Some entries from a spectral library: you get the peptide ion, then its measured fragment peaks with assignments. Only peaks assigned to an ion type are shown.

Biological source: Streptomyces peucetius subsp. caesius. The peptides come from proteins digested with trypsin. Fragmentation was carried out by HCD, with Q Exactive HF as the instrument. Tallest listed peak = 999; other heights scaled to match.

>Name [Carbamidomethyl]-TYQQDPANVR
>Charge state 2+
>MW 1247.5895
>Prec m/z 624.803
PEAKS
556.320 999 (y5)
294.145 552 (a2)
136.076 280 (immonium Y)
927.465 273 (y8)
131.082 208 (a1)
799.405 167 (y7)
175.119 151 (y1)
322.139 134 (b2)
158.093 124 (y1-NH3)
671.342 113 (y6)
910.433 82 (y8-NH3)
539.292 75 (y5-NH3)
292.128 58 (internal YQ)
101.071 50 (immonium Q)
1090.530 49 (y9)
450.199 39 (b3)
283.139 34 (internal PAN)
278.663 32 (y5++)
159.077 28 (b1)
244.093 27 (internal QD)
//
Est. probability: 85%

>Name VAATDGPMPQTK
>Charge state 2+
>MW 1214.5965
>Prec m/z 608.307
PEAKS
171.113 999 (b2)
473.274 961 (y4)
143.118 601 (a2)
758.390 476 (y7)
873.419 224 (y8)
242.150 203 (b3)
226.119 197 (internal PQ)
129.103 180 (y1-H2O)
248.161 175 (y2)
701.367 172 (y6)
974.462 155 (y9)
84.081 134 (immonium K-NH3)
155.081 129 (internal GP)
130.086 104 (y1-NH3)
270.109 97 (internal DGP)
455.259 94 (y4-H2O)
147.113 83 (y1)
//
Est. probability: 99%

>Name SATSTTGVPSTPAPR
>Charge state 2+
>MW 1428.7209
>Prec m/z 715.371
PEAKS
725.395 999 (y7)
881.485 213 (y9)
982.529 163 (y10)
159.077 71 (b2)
440.261 65 (y4)
824.462 63 (y8)
242.114 63 (b3-H2O)
329.145 61 (b4-H2O)
175.118 61 (y1)
1083.573 55 (y11)
1170.601 44 (y12)
255.145 41 (y2-NH3)
588.268 39 (b7-H2O)
131.082 35 (a2)
708.363 34 (y7-NH3)
430.194 34 (b5-H2O)
260.125 33 (b3)
687.330 32 (b8-H2O)
272.174 28 (y2)
173.091 24 (internal AT)
185.092 21 (internal PS)
423.236 18 (y4-NH3)
158.092 17 (y1-NH3)
341.181 15 (internal GVPS)
112.087 14 (immonium R-NH3)
//
Est. probability: 99%